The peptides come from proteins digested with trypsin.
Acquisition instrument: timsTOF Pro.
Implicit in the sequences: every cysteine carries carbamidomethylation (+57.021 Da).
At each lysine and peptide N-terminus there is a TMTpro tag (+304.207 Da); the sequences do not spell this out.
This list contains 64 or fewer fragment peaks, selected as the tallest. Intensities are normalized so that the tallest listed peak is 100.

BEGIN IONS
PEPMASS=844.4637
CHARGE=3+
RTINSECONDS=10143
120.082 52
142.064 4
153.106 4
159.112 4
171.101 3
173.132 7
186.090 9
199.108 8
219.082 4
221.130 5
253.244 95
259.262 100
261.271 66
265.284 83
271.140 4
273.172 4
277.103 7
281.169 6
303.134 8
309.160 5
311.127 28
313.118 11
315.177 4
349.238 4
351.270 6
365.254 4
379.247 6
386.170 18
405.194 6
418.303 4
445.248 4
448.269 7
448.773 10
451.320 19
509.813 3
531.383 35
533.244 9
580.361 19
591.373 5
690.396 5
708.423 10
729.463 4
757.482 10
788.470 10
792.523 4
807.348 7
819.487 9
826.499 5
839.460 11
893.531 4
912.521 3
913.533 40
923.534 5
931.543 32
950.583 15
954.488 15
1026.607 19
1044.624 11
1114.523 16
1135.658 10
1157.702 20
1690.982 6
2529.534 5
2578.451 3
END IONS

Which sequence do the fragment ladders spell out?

With m/z 844.4637 and charge 3+, the precursor has a neutral mass of 2530.369 Da.

y series, read from the C-terminus, beginning at water plus a proton (19.018):
y1 451.320: +432.302 = K(+304.21)
y2 580.361: +129.041 = E
y3 708.423: +128.062 = Q
y4 839.460: +131.037 = M
y5 954.488: +115.028 = D
y6 1114.523: +160.035 = C(+57.02)
Subtract the last y ion from the whole peptide (MH+): 1416.85 = an open gap

In the b series, reading runs from the N-terminus and begins at a proton (1.007):
b1 418.303: +417.296 = L/I with the terminal +304.21
b2 531.383: +113.080 = L/I
b4 757.482: +226.099 = possibly E + P
b6 931.543: +174.061 = a mass that would fit S + S
b7 1044.624: +113.081 = L/I
b8 1157.702: +113.078 = L/I

Across the two ladders, b 1157.702 to the complement of y 1114.523: 260.16 = possibly F + L/I

Reading, N- to C-terminus: LL{226.099}{174.061}LL{260.16}CDMQEK (unresolved stretches are given as masses). I and L are not distinguished.

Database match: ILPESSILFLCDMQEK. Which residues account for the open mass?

226.099 Da is PE, whose residues add up to 226.095.
174.061 Da is SS, whose residues add up to 174.064.
260.16 Da is FL, whose residues add up to 260.152.
Calculated mass 2530.367 Da; observed 2530.369 Da.

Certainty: 99%
Peaks accounted for:
F immonium	120.082
b1	418.303
y1	451.320
b2	531.383
y2	580.361
y3	708.423
b4	757.482
b5-H2O	826.499
y4	839.460
b6-H2O	913.533
b6	931.543
y5	954.488
b7-H2O	1026.607
b7	1044.624
y6	1114.523
b8	1157.702